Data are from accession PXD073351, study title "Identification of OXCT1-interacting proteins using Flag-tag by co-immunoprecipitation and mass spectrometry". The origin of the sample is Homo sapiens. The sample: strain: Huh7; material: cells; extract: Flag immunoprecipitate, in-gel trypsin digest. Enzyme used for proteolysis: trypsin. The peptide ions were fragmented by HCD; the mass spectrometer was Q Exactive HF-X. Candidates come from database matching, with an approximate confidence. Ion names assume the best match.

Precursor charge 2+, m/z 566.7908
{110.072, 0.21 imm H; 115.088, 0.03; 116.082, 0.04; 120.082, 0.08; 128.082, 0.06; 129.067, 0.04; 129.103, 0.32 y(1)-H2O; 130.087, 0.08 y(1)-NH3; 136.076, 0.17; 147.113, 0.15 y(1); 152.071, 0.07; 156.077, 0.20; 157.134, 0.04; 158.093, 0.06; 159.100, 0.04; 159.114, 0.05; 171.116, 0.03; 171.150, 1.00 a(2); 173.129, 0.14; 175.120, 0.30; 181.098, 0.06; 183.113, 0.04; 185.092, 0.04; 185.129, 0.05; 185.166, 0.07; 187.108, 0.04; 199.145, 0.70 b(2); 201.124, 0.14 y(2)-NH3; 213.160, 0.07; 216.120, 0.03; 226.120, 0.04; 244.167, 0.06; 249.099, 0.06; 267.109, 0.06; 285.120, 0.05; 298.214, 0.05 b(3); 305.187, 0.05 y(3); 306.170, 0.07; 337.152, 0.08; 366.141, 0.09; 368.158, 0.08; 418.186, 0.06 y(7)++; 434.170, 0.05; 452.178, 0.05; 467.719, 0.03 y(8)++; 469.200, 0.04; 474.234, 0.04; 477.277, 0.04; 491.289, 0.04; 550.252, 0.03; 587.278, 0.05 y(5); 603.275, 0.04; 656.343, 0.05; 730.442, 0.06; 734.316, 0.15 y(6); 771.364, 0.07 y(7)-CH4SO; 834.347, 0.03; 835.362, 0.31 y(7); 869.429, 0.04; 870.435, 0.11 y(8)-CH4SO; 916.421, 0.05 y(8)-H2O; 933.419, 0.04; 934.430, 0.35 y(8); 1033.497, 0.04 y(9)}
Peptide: VVVTM[+15.9949]EH[+15.9949]SAK, probability 75%